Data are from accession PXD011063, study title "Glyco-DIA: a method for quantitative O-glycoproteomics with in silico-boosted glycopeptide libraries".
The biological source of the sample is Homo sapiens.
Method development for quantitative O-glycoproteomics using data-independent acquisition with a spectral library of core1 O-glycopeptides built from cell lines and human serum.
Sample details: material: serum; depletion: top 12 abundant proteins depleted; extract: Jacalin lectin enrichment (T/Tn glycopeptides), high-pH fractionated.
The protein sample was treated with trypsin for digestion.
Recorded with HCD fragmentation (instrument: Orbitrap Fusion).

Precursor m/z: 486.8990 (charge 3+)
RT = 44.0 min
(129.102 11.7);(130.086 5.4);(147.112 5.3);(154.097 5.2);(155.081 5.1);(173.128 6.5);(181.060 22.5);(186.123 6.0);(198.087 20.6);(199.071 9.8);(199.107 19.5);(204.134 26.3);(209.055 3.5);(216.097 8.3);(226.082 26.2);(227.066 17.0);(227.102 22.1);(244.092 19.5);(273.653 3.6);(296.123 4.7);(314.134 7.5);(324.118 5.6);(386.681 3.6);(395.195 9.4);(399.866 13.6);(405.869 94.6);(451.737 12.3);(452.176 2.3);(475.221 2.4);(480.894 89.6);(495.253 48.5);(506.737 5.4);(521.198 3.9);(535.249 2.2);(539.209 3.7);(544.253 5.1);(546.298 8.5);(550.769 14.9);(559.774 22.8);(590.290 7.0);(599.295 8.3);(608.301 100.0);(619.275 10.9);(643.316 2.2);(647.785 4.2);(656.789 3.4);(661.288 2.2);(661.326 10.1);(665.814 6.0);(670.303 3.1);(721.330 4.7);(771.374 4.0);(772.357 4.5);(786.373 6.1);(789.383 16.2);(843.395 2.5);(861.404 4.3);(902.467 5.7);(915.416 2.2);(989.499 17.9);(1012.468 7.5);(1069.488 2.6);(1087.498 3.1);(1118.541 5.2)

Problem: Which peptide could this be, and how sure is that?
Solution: QDPESLQDRGEGK [0.99]

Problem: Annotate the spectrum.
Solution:
mz,ion
129.102,y1-18
130.086,y1-17
147.112,y1
186.123,y2-18
199.107,int PE-28
204.134,y2
216.097,a2
226.082,b2-18
227.066,b2-17
227.102,int PE
244.092,b2
273.653,y5^2+
296.123,int PES-18
314.134,int PES
324.118,b3-17
386.681,y7-17^2+
395.195,y7^2+
405.869,y11^3+
451.737,y8^2+
452.176,b4-18
480.894,precursor-18^3+
495.253,y9^2+
535.249,b9^2+
539.209,b5-18
546.298,y5
550.769,y10-18^2+
559.774,y10^2+
599.295,y11-18^2+
608.301,y11^2+
619.275,b11-18^2+
643.316,y6-18
647.785,b12-18^2+
656.789,b12^2+
661.326,y6
665.814,y12^2+
670.303,b6
771.374,y7-18
772.357,y7-17
789.383,y7
902.467,y8
989.499,y9
1069.488,b9
1118.541,y10